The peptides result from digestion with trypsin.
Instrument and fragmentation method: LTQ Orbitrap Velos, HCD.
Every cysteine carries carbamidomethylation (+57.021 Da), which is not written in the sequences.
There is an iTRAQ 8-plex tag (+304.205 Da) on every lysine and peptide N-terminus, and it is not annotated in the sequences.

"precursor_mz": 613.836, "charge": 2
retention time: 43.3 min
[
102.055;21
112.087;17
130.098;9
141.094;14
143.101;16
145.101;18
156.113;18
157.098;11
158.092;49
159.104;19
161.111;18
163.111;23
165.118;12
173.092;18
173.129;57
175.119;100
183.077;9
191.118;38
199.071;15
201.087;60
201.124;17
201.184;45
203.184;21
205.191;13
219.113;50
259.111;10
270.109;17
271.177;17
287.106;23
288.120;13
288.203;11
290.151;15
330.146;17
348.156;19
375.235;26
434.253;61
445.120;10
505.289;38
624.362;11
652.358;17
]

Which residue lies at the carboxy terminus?
That is arginine (R).

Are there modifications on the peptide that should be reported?
No modification to report.

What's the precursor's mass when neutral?
1225.657 Da, i.e. (m/z − 1.00728) × 2.

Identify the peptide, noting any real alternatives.
EAFAESLR
Match confidence: 99%

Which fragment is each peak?
175.12	y1
288.20	y2
375.24	y3
434.25	b1
505.29	b2
652.36	b3
158.09	y1-17
271.18	y2-17
624.36	a3
270.11	int. AES-18
288.12	int. AES
290.15	int. AFA
330.15	int. FAE-18
348.16	int. FAE
102.06	E immonium
112.09	R-17 immonium

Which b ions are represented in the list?
b1, b2 and b3.

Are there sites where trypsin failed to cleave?
Zero missed sites.

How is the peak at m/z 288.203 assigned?
The peak at m/z 288.203 comes from y2, that is, the last 2 residues (LR), charge 1+.